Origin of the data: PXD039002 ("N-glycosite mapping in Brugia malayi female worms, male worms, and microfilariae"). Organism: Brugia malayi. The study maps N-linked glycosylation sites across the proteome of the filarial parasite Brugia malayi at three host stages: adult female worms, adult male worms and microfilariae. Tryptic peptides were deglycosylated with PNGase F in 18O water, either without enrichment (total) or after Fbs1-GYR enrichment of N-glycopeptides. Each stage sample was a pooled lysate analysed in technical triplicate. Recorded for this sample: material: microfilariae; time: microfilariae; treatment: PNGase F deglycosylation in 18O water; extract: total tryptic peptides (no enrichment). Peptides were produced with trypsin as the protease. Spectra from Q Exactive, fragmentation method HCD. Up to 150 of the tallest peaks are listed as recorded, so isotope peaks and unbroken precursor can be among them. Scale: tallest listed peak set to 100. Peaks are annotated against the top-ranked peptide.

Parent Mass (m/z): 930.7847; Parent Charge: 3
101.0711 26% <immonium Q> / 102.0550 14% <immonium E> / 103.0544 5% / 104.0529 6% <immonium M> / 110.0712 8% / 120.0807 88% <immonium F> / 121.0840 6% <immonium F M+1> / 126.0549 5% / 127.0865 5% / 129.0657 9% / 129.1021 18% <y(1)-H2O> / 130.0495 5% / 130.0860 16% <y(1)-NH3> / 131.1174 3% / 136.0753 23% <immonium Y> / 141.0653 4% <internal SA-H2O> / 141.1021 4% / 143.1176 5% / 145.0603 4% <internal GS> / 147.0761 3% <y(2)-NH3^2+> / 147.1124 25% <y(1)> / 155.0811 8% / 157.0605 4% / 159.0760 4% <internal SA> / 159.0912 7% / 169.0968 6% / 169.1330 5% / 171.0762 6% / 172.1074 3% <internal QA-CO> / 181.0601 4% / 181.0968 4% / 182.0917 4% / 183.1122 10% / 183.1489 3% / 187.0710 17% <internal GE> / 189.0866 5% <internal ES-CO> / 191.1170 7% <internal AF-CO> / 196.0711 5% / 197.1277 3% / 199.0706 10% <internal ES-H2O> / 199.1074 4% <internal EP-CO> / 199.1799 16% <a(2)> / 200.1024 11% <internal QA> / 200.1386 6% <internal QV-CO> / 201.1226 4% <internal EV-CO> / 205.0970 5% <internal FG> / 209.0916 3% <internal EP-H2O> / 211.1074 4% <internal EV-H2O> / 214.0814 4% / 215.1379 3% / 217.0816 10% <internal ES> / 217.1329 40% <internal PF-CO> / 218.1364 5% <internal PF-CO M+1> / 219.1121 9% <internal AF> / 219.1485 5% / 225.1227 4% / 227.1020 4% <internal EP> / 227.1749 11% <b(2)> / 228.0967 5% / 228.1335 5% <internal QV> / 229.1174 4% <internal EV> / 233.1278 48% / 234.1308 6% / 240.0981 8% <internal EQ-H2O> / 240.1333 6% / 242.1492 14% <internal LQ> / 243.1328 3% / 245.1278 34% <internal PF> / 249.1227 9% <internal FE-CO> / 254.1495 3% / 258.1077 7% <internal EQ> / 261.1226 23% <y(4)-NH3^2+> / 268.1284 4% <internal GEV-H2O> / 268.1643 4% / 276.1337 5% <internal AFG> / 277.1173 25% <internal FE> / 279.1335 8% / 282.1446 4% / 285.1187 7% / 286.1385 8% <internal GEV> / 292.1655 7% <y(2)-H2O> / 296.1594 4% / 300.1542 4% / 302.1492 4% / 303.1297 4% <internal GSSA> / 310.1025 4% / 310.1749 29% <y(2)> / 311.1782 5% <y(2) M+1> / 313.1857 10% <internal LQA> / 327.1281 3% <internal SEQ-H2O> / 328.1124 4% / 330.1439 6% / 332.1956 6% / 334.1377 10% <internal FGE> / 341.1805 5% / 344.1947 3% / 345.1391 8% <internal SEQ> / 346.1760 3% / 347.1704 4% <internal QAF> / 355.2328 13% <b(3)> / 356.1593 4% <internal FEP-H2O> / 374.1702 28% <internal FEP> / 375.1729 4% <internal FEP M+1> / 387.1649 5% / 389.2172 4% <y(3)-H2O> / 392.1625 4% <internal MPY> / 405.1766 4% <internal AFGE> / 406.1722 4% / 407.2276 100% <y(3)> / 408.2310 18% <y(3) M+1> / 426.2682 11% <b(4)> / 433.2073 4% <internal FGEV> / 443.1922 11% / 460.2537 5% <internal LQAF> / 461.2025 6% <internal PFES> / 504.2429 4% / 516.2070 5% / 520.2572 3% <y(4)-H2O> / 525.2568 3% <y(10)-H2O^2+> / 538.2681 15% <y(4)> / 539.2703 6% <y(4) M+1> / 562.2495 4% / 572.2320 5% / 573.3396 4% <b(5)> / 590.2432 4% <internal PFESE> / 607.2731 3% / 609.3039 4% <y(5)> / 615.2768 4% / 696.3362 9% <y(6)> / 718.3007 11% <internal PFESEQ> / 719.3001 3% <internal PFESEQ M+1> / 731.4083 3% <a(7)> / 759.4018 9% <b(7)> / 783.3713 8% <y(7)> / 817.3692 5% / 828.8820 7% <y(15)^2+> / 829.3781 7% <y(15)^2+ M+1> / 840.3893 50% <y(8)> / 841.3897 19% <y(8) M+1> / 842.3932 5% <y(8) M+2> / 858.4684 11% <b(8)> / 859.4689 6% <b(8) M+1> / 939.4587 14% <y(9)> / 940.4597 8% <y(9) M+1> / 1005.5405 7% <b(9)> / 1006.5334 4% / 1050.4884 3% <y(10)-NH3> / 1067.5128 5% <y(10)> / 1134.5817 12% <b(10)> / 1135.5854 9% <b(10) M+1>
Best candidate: ILQAFGEVFEPFESEQVGSSAMPYK (prob. 99%)
Mods: none
Mass error: +2.3 ppm
Matched intensity: 77%
Bonds covered: 18 of 24
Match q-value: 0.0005
Protein: Adenylosuccinate lyase (bma-adsl-1, A0A0I9N4H5)
Residues: 271-295
Precursor neutral mass: 2789.332 Da
Residues whose order the peaks leave open: G6-E7, P11-E15